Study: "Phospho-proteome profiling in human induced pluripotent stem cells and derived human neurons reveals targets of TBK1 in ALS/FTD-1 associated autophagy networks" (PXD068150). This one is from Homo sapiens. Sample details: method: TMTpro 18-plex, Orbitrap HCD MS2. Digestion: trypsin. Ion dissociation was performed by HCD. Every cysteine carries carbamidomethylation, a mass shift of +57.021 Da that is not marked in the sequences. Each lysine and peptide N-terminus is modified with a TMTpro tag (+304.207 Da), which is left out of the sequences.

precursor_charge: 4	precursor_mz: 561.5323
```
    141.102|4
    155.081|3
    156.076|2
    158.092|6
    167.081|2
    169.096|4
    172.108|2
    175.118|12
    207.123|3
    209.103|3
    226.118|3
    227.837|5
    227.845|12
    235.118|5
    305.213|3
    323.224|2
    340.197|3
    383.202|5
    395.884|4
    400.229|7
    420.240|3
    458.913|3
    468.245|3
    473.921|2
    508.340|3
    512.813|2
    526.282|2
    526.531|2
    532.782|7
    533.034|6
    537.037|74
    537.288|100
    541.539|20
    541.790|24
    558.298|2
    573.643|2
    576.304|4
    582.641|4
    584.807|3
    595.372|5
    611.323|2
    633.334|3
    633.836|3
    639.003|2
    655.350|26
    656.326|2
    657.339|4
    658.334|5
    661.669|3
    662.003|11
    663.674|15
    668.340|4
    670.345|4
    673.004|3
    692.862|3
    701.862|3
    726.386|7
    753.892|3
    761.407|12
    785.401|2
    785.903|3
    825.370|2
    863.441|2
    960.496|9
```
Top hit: DRGQAGAS[+79.9663]RPHAPGTPAGR, 0.99
PTMs: phosphorylation on S8 | Calculated mass: 2242.1041 Da | Precursor mass error: -1.8 ppm | Intensity explained: 55% | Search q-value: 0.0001 | Protein match: Isoform 2 of ATP-dependent RNA helicase DDX54 (DDX54, Q8TDD1-2) | Residues: 801-819 | Precursor neutral mass: 2242.100 Da | Order not fixed by the main ion series: R2-R9, G14-T15, P16-G18
What each peak is:
```
    141.102|4 [?]
    155.081|3 [?]
    156.076|2 [?]
    158.092|6 [y1-NH3]
    167.081|2 [?]
    169.096|4 [?]
    172.108|2 [?]
    175.118|12 [y1]
    207.123|3 [?]
    209.103|3 [?]
    226.118|3 [APG internal]
    227.837|5 [?]
    227.845|12 [?]
    235.118|5 [?]
    305.213|3 [intact tag]
    323.224|2 [?]
    340.197|3 [?]
    383.202|5 [y4-NH3]
    395.884|4 [?]
    400.229|7 [y4]
    420.240|3 [b1]
    458.913|3 [?]
    468.245|3 [?]
    473.921|2 [?]
    508.340|3 [?]
    512.813|2 [?]
    526.282|2 [?]
    526.531|2 [?]
    532.782|7 [?]
    533.034|6 [?]
    537.037|74 [parent-H3PO4^4+]
    537.288|100 [parent-H3PO4^4+ iso1]
    541.539|20 [?]
    541.790|24 [?]
    558.298|2 [y6]
    573.643|2 [?]
    576.304|4 [?]
    582.641|4 [?]
    584.807|3 [?]
    595.372|5 [?]
    611.323|2 [?]
    633.334|3 [?]
    633.836|3 [?]
    639.003|2 [?]
    655.350|26 [y7]
    656.326|2 [?]
    657.339|4 [y14-H3PO4^2+]
    658.334|5 [?]
    661.669|3 [?]
    662.003|11 [?]
    663.674|15 [?]
    668.340|4 [?]
    670.345|4 [?]
    673.004|3 [?]
    692.862|3 [y15-H3PO4^2+]
    701.862|3 [?]
    726.386|7 [y8]
    753.892|3 [?]
    761.407|12 [?]
    785.401|2 [y17-H3PO4^2+]
    785.903|3 [y17-H3PO4^2+ iso1]
    825.370|2 [?]
    863.441|2 [y9]
    960.496|9 [y10]
```